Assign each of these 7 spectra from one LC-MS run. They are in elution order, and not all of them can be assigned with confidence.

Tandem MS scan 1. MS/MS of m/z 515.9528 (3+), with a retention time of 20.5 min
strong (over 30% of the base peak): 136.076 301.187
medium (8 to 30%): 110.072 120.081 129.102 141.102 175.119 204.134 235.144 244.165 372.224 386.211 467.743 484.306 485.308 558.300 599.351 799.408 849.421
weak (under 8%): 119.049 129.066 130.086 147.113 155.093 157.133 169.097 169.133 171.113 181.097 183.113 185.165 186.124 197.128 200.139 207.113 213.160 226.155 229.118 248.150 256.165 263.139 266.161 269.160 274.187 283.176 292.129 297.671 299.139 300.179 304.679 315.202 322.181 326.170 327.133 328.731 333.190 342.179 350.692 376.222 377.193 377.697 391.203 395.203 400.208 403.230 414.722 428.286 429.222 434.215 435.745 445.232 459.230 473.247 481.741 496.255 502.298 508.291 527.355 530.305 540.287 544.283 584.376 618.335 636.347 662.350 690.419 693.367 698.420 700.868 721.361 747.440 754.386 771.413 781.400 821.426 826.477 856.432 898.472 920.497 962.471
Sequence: no peptide assigned

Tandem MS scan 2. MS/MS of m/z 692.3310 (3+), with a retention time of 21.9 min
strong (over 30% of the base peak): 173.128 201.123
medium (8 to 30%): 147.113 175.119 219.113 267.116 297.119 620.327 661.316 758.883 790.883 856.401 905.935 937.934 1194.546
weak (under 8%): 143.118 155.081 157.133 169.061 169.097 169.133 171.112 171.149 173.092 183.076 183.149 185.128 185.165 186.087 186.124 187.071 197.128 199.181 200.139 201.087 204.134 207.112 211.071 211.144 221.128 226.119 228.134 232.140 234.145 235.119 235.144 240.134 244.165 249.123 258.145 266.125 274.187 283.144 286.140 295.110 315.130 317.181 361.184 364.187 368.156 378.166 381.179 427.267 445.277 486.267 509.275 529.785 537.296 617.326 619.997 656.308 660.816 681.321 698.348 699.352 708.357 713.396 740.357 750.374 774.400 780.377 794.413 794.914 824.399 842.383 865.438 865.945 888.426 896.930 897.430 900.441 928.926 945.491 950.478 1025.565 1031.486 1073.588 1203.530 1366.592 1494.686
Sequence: TVYMTGLIRDEN[Deamidated]GDKM[Oxidation]SK
Est. probability: 90%
Next best: none close
Calculated mass: 2073.9711 Da
Intensity explained: 42%
Fragment matches: y1+ (147.113); y2+ (234.145); y3+ (381.179); y4+ (509.275); y6+ (681.321); y13++ (740.357); y14++ (790.883); y15++ (856.401); y16++ (937.934); b2+ (201.123); b3+ (364.187); y3-CH4SO+ (317.181); y4-CH4SO+ (445.277); y6-CH4SO+ (617.326); y13-CH4SO++ (708.357); y14-CH4SO++ (758.883); y15-CH4SO++ (824.399); y16-CH4SO++ (905.935); y16-H2O++ (928.926); a2+ (173.128)

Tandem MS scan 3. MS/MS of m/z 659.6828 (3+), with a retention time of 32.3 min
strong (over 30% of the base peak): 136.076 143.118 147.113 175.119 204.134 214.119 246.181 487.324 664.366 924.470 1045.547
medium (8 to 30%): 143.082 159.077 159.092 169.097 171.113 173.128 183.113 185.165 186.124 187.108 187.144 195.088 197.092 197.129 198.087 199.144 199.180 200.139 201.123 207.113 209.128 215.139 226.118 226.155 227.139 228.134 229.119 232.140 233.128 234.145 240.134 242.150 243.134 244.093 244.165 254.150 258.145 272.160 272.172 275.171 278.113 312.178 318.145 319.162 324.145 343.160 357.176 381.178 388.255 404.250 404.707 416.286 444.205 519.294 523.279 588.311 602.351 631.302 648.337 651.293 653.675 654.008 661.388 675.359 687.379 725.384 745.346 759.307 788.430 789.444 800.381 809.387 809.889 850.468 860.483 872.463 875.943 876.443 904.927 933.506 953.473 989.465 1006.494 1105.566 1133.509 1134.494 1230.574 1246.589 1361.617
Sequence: KYGGLEFSAYAQSSVLQK with an M+1 precursor
Est. probability: 90%
Next best: none close
Calculated mass: 1975.0051 Da
Intensity explained: 25%
Fragment matches: y1+ (147.113); y2+ (275.171); y3+ (388.255); y4+ (487.324); y4++ (244.165); y6+ (661.388); y7+ (789.444); y8+ (860.483); y17++ (924.470); b5+ (519.294); b6+ (648.337); b9+ (953.473); b14++ (745.346); y2-NH3+ (258.145); b6-NH3+ (631.302); internal GGL (228.134); internal YGG (278.113); internal GGLE (357.176); immonium Y (136.076)

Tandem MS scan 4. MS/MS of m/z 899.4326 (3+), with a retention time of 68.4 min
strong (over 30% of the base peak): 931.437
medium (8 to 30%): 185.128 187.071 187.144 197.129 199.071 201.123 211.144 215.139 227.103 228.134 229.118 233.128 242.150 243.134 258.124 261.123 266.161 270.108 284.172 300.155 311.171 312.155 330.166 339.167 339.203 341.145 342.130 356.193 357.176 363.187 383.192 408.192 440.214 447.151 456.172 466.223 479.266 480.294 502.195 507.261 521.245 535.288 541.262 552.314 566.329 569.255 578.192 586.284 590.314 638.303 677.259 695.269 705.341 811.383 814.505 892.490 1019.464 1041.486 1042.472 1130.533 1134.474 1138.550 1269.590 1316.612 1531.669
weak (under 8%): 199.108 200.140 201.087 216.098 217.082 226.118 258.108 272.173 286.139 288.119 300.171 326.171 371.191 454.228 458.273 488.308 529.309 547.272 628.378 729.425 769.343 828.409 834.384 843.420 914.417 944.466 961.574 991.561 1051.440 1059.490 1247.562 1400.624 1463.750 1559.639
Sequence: EGYDMVVDAATLLWAQPEDNLSEK with an M+2 precursor
Est. probability: 90%
Next best: none close
Calculated mass: 2693.2531 Da
Intensity explained: 36%
Fragment matches: y3+ (363.187); y5+ (590.314); y6+ (705.341); y7+ (834.384); y8+ (931.437); y8++ (466.223); y9+ (1059.490); y10+ (1130.533); y11+ (1316.612); b2+ (187.071); b6+ (695.269); b10+ (1051.440); y8-NH3+ (914.417); y9-H2O+ (1041.486); y9-NH3+ (1042.472); y9-H2O++ (521.245); b4-H2O+ (447.151); b5-H2O+ (578.192); b6-H2O+ (677.259); b11-H2O+ (1134.474); b12-H2O+ (1247.562); internal DAA (258.108); internal VDA (286.139); internal LSE-H2O (312.155); internal LSE (330.166); internal PED (342.130); internal VDAA (357.176); internal PEDN (456.172); internal PEDNL (569.255)

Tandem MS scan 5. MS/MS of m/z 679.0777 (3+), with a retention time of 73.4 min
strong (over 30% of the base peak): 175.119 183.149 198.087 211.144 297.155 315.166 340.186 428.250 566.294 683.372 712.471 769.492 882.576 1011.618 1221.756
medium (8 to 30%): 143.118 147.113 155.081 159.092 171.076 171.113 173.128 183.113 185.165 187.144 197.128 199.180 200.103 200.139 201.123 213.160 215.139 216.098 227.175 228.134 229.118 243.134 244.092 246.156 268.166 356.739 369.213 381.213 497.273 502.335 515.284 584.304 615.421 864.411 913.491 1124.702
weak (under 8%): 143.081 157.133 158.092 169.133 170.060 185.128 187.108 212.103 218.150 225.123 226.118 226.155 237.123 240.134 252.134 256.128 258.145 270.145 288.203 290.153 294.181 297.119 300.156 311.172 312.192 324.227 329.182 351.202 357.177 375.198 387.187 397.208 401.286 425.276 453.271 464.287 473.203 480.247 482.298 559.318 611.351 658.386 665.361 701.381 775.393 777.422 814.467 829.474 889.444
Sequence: [Carbamidomethyl]-ASVLSSVLPLEIGPLTLLR
Est. probability: 75%
Next best: none close
Fragment matches: y1+ (175.119); y2+ (288.203); y3+ (401.286); y4+ (502.335); y5+ (615.421); y6+ (712.471); y6++ (356.739); y7+ (769.492); y8+ (882.576); y9+ (1011.618); y10+ (1124.702); y11+ (1221.756); b2+ (216.098); b3+ (315.166); b4+ (428.250); b5+ (515.284); b7+ (701.381); b8+ (814.467); y1-NH3+ (158.092); b2-H2O+ (198.087); b3-H2O+ (297.155); b5-H2O+ (497.273); b6-H2O+ (584.304); b7-H2O+ (683.372); internal IG-CO (143.118); internal GP (155.081); internal IG (171.113); internal LS-CO (173.128); internal LS-H2O (183.113); internal LP-CO (183.149); internal VL-CO (185.165); internal SV (187.108); internal LT-CO (187.144); internal LT-H2O (197.128); internal LL-CO (199.180); internal LS (201.123); internal LP (211.144); internal VL (213.160); internal LT (215.139); internal LE-H2O (225.123); internal LL (227.175); internal LE (243.134); internal IGP (268.166); internal PLT-H2O (294.181); internal EIG (300.156); internal PLT (312.192); internal LPL (324.227); internal PLE (340.186); internal GPLT (369.213); internal EIGP (397.208); internal PLTL (425.276); internal LPLE (453.271)

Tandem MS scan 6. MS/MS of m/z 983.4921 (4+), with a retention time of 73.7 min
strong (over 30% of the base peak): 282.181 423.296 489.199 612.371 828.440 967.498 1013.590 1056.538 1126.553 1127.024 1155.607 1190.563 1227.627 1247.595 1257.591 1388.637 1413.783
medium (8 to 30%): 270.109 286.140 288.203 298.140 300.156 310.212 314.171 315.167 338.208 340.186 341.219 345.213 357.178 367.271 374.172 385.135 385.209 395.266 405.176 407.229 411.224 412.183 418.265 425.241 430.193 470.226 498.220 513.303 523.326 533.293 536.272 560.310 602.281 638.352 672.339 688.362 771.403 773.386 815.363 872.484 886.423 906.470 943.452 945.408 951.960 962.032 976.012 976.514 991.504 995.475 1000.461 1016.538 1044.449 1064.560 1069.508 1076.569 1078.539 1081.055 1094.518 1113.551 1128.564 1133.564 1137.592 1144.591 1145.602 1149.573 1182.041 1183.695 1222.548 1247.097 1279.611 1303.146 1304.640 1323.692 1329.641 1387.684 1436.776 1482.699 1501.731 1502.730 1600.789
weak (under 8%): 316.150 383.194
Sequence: IDWEKVDGLVPAIIQDFSSSQVLMMGYMNKDALSK with an M+2 precursor
Est. probability: 95%
Next best: none close
Calculated mass: 3927.9461 Da
Intensity explained: 43%
Fragment matches: y4+ (418.265); y5+ (533.293); y8+ (906.470); y10+ (1126.553); y11+ (1257.591); y12+ (1388.637); y13+ (1501.731); y14+ (1600.789); y17++ (951.960); y18++ (995.475); y21++ (1190.563); y22++ (1247.097); y25++ (1387.684); b5+ (672.339); b6+ (771.403); b7+ (886.423); b8+ (943.452); b9+ (1056.538); b10+ (1155.607); b12+ (1323.692); b13+ (1436.776); y21-NH3++ (1182.041); b10-H2O+ (1137.592); internal PAI (282.181); internal DGL (286.140); internal DAL (300.156); internal LVP (310.212); internal SQV (315.167); internal QVL (341.219); internal IQD (357.178); internal VDGL (385.209); internal PAII (395.266); internal PAIIQ (523.326); internal PAIIQD (638.352); y22++ isotope (1247.595); y13+ isotope (1502.730)

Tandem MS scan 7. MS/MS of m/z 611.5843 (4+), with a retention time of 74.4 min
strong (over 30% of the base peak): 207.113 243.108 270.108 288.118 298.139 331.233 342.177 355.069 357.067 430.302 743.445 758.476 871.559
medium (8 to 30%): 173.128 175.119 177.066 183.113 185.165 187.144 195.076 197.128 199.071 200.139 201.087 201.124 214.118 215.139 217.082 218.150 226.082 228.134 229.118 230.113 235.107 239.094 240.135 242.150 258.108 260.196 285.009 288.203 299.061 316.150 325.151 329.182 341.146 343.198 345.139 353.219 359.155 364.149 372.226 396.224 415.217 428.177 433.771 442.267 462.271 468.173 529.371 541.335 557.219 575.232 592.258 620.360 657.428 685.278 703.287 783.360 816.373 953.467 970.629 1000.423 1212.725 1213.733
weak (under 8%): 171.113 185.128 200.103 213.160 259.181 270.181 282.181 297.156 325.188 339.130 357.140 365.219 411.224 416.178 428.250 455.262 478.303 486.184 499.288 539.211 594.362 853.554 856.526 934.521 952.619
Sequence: ASEASEQIDSLVNQVLTQVVAIK with an M+1 precursor
Est. probability: 98%
Next best: none close
Calculated mass: 2441.3013 Da
Intensity explained: 44%
Fragment matches: y2+ (260.196); y3+ (331.233); y4+ (430.302); y5+ (529.371); y6+ (657.428); y7+ (758.476); y8+ (871.559); y9+ (970.629); y11+ (1212.725); b3+ (288.118); b4+ (359.155); b6+ (575.232); b7+ (703.287); b8+ (816.373); y8-H2O+ (853.554); y9-H2O+ (952.619); y10-NH3++ (541.335); b3-H2O+ (270.108); b4-H2O+ (341.146); b5-H2O+ (428.177); b6-H2O+ (557.219); b7-H2O+ (685.278); b10-H2O+ (1000.423); internal VVA (270.181); internal IDS-H2O (298.139); internal IDS (316.150); internal LTQ-H2O (325.188); internal TQV (329.182); internal VNQ (342.177); internal LTQ (343.198); internal SEQ (345.139); internal DSLV (415.217); internal ASEQ (416.178); internal TQVV (428.250); internal QVLT (442.267); internal LVNQ (455.262); y11+ isotope (1213.733)

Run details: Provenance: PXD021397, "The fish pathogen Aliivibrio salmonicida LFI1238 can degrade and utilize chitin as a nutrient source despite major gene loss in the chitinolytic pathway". Sample source (organism): Aliivibrio salmonicida LFI1238. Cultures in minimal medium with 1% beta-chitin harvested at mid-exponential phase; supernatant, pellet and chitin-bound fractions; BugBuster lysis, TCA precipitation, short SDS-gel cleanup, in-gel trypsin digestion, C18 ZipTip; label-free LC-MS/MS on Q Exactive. Recorded for this sample: strain: LFI1238; medium: minimal medium with 1% beta-chitin as sole carbon source; time: mid-exponential phase. The proteins had been digested by trypsin. The instrument in this experiment was Q Exactive; ions were fragmented by HCD.